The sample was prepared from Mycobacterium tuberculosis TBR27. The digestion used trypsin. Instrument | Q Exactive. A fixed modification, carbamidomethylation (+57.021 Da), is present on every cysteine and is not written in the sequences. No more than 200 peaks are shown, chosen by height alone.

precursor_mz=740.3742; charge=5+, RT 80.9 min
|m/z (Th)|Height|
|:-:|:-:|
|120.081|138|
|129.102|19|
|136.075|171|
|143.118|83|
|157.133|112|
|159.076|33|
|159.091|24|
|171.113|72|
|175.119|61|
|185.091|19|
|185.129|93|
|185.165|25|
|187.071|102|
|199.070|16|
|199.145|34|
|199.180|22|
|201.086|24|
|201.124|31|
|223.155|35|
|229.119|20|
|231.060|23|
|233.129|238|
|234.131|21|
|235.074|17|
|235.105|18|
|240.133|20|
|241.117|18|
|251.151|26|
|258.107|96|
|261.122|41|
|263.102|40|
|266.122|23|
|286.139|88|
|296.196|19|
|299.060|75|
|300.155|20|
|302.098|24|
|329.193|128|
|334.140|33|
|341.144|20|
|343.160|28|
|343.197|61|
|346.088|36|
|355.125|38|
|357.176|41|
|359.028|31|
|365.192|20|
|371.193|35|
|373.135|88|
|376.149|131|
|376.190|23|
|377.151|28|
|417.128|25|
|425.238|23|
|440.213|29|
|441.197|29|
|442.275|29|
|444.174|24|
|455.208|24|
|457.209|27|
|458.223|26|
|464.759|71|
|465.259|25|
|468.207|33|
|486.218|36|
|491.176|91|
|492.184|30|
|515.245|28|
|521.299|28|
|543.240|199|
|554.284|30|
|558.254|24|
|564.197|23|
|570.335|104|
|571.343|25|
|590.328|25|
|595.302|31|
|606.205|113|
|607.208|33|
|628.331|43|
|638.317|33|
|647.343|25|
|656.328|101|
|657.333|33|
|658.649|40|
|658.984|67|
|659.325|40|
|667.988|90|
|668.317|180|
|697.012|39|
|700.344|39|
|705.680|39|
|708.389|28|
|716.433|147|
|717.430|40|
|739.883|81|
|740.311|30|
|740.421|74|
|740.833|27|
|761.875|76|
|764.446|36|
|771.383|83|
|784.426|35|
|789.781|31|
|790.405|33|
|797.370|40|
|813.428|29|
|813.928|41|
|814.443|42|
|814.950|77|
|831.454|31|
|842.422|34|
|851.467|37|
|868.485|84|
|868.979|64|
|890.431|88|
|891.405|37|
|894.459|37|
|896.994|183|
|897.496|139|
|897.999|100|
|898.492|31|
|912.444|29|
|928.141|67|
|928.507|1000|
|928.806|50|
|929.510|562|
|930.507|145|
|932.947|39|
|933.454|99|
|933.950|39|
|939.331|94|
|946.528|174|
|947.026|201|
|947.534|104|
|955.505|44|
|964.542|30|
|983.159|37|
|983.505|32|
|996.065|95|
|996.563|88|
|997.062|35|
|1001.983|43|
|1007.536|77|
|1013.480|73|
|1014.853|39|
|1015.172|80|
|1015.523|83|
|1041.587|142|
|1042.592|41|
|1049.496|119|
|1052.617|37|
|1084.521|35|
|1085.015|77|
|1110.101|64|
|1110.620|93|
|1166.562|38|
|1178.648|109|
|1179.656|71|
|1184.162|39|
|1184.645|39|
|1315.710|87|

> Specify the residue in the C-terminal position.
Residue: arginine (R).

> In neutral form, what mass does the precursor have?
The value is 3696.835 Da, the product of (m/z − 1.00728) and 5.

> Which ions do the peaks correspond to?
| m/z | ion |
|---|---|
| 120.081 | imm(F) |
| 136.075 | imm(Y) |
| 143.118 | a2 |
| 159.076 | int. AD-CO |
| 171.113 | b2 |
| 175.119 | y1 |
| 187.071 | int. AD |
| 199.145 | int. VV |
| 201.086 | int. AE |
| 201.124 | int. LS |
| 223.155 | int. LH-CO |
| 229.119 | int. DL |
| 231.060 | int. DD |
| 233.129 | int. PY-CO |
| 234.131 | int. PY-CO M+1 |
| 235.105 | int. FD-CO |
| 251.151 | int. LH |
| 258.107 | int. ADA |
| 261.122 | int. PY |
| 263.102 | int. FD |
| 266.122 | int. GHA |
| 286.139 | b3 |
| 300.155 | int. EGI |
| 302.098 | int. DDA |
| 334.140 | int. DAF |
| 346.088 | int. DDD |
| 357.176 | b4 |
| 365.192 | int. VGHA |
| 371.193 | int. AEGI |
| 373.135 | int. DAEG |
| 376.149 | int. PYD |
| 376.190 | int. FDL |
| 377.151 | int. PYD M+1 |
| 417.128 | int. DDDA |
| 425.238 | int. IPDV |
| 441.197 | int. PDVE |
| 458.223 | a5 |
| 464.759 | y8++ |
| 465.259 | y8++ M+1 |
| 468.207 | b5-H2O |
| 486.218 | b5 |
| 491.176 | int. PYDD |
| 492.184 | int. PYDD M+1 |
| 515.245 | a6 |
| 521.299 | y9++ |
| 543.240 | b6 |
| 554.284 | int. PDVEL |
| 606.205 | int. PYDDD |
| 607.208 | int. PYDDD M+1 |
| 628.331 | a7 |
| 638.317 | b7-H2O |
| 656.328 | b7 |
| 657.333 | b7 M+1 |
| 716.433 | y6 |
| 717.430 | y6 M+1 |
| 764.446 | y13++ |
| 814.443 | y7-NH3 |
| 831.454 | y7 |
| 851.467 | y23+++ |
| 868.485 | y15++ |
| 868.979 | y15++ M+1 |
| 896.994 | y16++ |
| 897.496 | y16++ M+1 |
| 897.999 | y16++ M+2 |
| 898.492 | y16++ M+3 |
| 928.141 | y25+++ |
| 928.507 | y8 |
| 929.510 | y8 M+1 |
| 930.507 | y8 M+2 |
| 946.528 | y17++ |
| 947.026 | y17++ M+1 |
| 947.534 | y17++ M+2 |
| 996.065 | y18++ |
| 996.563 | y18++ M+1 |
| 997.062 | y18++ M+2 |
| 1014.853 | y27+++ |
| 1015.172 | y27+++ M+1 |
| 1015.523 | y27+++ M+2 |
| 1041.587 | y9 |
| 1042.592 | y9 M+1 |
| 1052.617 | y19++ |
| 1110.101 | y20++ |
| 1110.620 | y20++ M+1 |
| 1178.648 | y10 |
| 1179.656 | y10 M+1 |
| 1315.710 | y11 |

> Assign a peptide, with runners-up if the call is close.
{"VADAEGIPYDDDAFDLVVGHAVLHHIPDVELSLR": "99%"}

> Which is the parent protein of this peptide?
27-O-demethylrifamycin SV methyltransferase (CAB90_03408, A0A2I7WBC8), residues 156 to 189; the same sequence is also encoded elsewhere (other genes: 2).

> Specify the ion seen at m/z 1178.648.
For m/z 1178.648, the assignment is y10: the last 10 residues (HIPDVELSLR), charge 1+.